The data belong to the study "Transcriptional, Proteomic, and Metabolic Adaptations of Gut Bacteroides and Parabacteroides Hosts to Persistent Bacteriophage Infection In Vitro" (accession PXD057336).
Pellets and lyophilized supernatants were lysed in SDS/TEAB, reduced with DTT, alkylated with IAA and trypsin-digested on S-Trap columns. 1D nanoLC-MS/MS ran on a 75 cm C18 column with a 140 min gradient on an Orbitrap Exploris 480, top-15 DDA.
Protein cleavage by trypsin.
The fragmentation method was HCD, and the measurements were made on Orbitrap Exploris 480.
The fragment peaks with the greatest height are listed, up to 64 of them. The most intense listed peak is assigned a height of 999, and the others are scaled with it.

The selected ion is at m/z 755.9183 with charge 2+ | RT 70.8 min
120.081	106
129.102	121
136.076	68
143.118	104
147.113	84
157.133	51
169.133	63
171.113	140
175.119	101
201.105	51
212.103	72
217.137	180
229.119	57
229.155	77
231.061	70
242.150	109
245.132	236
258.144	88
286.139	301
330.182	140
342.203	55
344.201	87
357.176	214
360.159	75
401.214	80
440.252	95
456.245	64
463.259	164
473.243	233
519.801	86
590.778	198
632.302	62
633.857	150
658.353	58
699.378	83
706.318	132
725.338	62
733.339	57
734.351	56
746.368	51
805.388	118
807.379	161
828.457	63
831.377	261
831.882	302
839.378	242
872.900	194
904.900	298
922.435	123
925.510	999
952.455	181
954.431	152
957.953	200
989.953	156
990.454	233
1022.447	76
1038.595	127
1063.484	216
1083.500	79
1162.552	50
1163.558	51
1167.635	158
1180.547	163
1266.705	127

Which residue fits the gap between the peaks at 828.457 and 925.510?
The peaks are 97.053 apart, matching proline (P) with residue mass 97.053.

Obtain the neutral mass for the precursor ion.
The calculation (m/z − 1.00728) × 2 returns 1509.822 Da.

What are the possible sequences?
IMVELPGIKEPER
Assignment confidence: 99%
Lower-ranked matches: none close

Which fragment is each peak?
- y1, 175.119
- a2, 217.137
- b2, 245.132
- int. VEL, 342.203
- b3, 344.201
- int. MVE, 360.159
- y3, 401.214
- y8++, 463.259
- b4, 473.243
- y9++, 519.801
- y11++, 633.857
- y5, 658.353
- y12++, 699.378
- y7, 828.457
- y8, 925.510
- y9, 1038.595
- y10, 1167.635
- y11, 1266.705
Likely co-fragmented peptide: DDTPMFVC(+57.02)GVNEK/2 at m/z 756.32, with y1 147.113, b2 231.061, y6 706.318, y7 805.388, y8 952.455, y9 1083.500, y10 1180.547